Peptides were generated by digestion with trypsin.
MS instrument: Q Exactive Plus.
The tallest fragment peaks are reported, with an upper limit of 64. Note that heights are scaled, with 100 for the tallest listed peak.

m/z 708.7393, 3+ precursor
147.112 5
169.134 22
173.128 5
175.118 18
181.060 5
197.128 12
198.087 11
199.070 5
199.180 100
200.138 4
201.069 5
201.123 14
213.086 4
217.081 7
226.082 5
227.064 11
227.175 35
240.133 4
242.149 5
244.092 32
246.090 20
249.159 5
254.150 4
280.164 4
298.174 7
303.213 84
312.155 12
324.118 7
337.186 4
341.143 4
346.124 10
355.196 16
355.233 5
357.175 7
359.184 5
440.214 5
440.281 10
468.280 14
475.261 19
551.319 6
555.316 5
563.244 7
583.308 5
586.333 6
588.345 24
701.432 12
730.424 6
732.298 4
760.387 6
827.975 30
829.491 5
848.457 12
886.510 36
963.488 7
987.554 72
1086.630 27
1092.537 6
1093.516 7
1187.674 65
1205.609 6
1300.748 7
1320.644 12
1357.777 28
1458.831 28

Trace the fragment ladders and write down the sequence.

At charge 3+, a precursor m/z of 708.7393 gives a neutral mass of 2123.196 Da.

y-ion series, C-terminus onward, starting at 19.018 (water plus a proton):
y1 175.118: +156.100 = R
y2 303.213: +128.095 = K
y4 475.261: +172.048 = a gap consistent with D + G
y5 588.345: +113.084 = L/I
y6 701.432: +113.087 = L/I
y7 829.491: +128.059 = Q
y8 886.510: +57.019 = G
y9 987.554: +101.044 = T
y10 1086.630: +99.076 = V
y11 1187.674: +101.044 = T
y12 1300.748: +113.074 = L/I
y13 1357.777: +57.029 = G
y14 1458.831: +101.054 = T
Delta mass, final y ion to intact peptide (MH+): 665.37 = a gap of unknown composition

Reading from the N-terminal end, the b series starts at a proton (1.007):
b2 227.175: +226.168 = a mass that would fit L/I + L/I
b3 355.233: +128.058 = Q

Given the precursor mass, the b ion at 355.233 and the y ion at 1458.831 break bonds that are 311.15 apart: a gap of unknown composition

From these steps alone: <gap 226.168>Q<gap 311.15>TGLTVTGQLL<gap 172.048>KR. Read L as L or I.

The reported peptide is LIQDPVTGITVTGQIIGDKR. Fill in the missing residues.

226.168: LI, 226.168 by calculation
311.15: DPV, 311.148 by calculation
172.048: GD, 172.048 by calculation
Calculated mass 2123.195 Da; observed 2123.196 Da.

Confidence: 99%
Fragment assignments: internal PV-28 169.134, internal VT-28 173.128, y1 175.118, internal PV 197.128, a2 199.180, internal VT 201.123, internal DP 213.086, b2 227.175, internal IQ 242.149, internal QD 244.092, internal PVT-18 280.164, internal PVT 298.174, y2 303.213, internal DPV 312.155, internal QDP 341.143, internal PVTG 355.196, b3 355.233, internal IQD 357.175, internal QDPV 440.214, internal PVTGI 468.280, y4 475.261, y5 588.345, y6 701.432, y16(2+) 827.975, y7 829.491, y8 886.510, y9 987.554, y10 1086.630, y11 1187.674, y12 1300.748, y13 1357.777, y14 1458.831